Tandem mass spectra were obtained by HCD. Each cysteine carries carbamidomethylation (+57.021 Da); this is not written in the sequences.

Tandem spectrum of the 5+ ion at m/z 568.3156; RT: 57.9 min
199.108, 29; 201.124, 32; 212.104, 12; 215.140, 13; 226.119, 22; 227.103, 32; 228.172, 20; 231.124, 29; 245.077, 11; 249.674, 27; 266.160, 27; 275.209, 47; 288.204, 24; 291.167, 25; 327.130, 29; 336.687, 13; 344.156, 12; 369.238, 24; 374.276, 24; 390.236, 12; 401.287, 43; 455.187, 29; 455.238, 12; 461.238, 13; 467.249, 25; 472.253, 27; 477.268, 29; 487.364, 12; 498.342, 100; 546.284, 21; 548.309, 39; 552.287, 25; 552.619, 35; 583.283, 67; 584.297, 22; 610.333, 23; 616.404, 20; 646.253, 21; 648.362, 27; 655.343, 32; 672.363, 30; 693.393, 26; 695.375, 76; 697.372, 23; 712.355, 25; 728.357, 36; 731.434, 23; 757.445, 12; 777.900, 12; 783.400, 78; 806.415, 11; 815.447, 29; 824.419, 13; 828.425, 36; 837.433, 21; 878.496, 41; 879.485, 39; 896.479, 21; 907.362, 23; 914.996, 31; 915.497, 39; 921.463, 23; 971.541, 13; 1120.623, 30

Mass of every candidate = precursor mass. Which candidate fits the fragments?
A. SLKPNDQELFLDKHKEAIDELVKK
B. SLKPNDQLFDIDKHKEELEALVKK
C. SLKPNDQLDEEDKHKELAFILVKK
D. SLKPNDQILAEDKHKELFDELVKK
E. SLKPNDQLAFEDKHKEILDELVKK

D = SLKPNDQILAEDKHKELFDELVKK.

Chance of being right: 0.99
Interpreted peaks:
201.12 → b2
275.21 → y2
327.13 → PND internal
374.28 → y3
455.19 → PNDQ internal
487.36 → y4
610.33 → y15+++
616.40 → y5
655.34 → b6
693.39 → y11++
731.43 → y6
757.45 → y12++
783.40 → b7
878.50 → y7
879.49 → y14++
896.48 → b8
915.00 → y15++
915.50 → y15++ iso1
971.54 → y16++
1120.62 → y9
Probably co-isolated: TIKDVFHNHGIHATTIQPEFASVGSK/5 at m/z 567.70, with b2 215.14, y3 291.17, y4 390.24, y5 477.27, y6 548.31, y7 695.38, y8 824.42